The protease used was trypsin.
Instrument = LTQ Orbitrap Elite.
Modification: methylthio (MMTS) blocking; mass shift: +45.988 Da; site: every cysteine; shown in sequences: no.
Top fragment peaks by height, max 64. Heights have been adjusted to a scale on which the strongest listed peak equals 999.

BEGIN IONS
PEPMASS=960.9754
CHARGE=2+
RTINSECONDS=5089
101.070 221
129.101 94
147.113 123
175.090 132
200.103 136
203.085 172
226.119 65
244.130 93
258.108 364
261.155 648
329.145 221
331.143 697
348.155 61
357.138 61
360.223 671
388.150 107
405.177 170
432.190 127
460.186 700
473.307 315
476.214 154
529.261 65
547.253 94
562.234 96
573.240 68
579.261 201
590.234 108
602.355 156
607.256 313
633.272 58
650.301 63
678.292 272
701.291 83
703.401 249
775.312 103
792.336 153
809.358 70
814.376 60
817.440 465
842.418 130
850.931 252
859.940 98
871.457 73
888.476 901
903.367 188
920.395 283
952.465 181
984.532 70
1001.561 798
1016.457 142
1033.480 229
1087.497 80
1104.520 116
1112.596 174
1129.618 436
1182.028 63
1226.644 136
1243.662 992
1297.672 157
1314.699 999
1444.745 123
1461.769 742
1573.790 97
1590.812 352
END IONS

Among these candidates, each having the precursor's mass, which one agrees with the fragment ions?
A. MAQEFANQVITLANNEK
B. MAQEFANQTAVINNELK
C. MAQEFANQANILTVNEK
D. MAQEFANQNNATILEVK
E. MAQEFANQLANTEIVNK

Answer E: MAQEFANQLANTEIVNK.

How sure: 99%
Fragment matches:
101.07	Imm-Q
129.10	y(1)-H2O
147.11	y(1)
175.09	a(2)
200.10	AQ internal
203.09	b(2)
244.13	y(2)-NH3
258.11	QE internal
261.16	y(2)
329.15	AQE internal
331.14	b(3)
348.16	EFA internal
360.22	y(3)
405.18	QEF internal
432.19	a(4)
460.19	b(4)
473.31	y(4)
476.21	AQEF internal
579.26	a(5)
590.23	b(5)-NH3
602.36	y(5)
607.26	b(5)
650.30	a(6)
678.29	b(6)
703.40	y(6)
775.31	b(7)-NH3
792.34	b(7)
817.44	y(7)
850.93	y(15)-H2O++
859.94	y(15)++
871.46	y(8)-NH3
888.48	y(8)
903.37	b(8)-NH3
920.40	b(8)
952.47	prec-NH3++
984.53	y(9)-NH3
1001.56	y(9)
1016.46	b(9)-NH3
1033.48	b(9)
1087.50	b(10)-NH3
1104.52	b(10)
1112.60	y(10)-NH3
1129.62	y(10)
1226.64	y(11)-NH3
1243.66	y(11)
1297.67	y(12)-NH3
1314.70	y(12)
1444.75	y(13)-NH3
1461.77	y(13)
1573.79	y(14)-NH3
1590.81	y(14)